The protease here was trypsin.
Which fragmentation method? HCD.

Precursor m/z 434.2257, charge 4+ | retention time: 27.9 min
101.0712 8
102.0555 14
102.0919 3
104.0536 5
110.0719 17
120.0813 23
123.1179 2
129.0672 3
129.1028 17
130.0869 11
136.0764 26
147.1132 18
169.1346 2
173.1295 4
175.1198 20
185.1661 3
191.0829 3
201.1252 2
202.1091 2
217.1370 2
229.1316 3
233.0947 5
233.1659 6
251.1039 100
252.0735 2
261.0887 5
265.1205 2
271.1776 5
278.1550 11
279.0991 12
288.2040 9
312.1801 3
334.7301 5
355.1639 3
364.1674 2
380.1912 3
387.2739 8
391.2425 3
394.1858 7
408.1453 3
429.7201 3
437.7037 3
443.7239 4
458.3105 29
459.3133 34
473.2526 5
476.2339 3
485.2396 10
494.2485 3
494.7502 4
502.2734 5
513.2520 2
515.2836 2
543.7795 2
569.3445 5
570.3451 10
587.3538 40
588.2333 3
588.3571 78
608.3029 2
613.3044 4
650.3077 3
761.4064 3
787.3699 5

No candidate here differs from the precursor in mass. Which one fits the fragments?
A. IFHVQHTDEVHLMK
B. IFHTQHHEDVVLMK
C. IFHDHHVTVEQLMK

Choice C (IFHDHHVTVEQLMK). Count the b and y ions that match: 3 for A, 3 for B and 11 for C.

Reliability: confident
Fragment matches: 120.08 [imm. F]; 147.11 [y1]; 129.10 [y1-H2O]; 110.07 [imm. H]; 102.06 [imm. E]; 278.16 [y2]; 130.09 [y1-NH3]; 485.24 [b8-H2O^2+]; 101.07 [imm. Q]; 394.19 [b6^2+]; 233.17 [a2]; 787.37 [b6]; 104.05 [imm. M]; 502.27 [y4-NH3]; 443.72 [b7^2+]; 494.25 [b8^2+]; 650.31 [b5]; 429.72 [precursor-H2O^4+]; 391.24 [y3]; 513.25 [b4]; 543.78 [b9^2+]; 608.30 [b10^2+]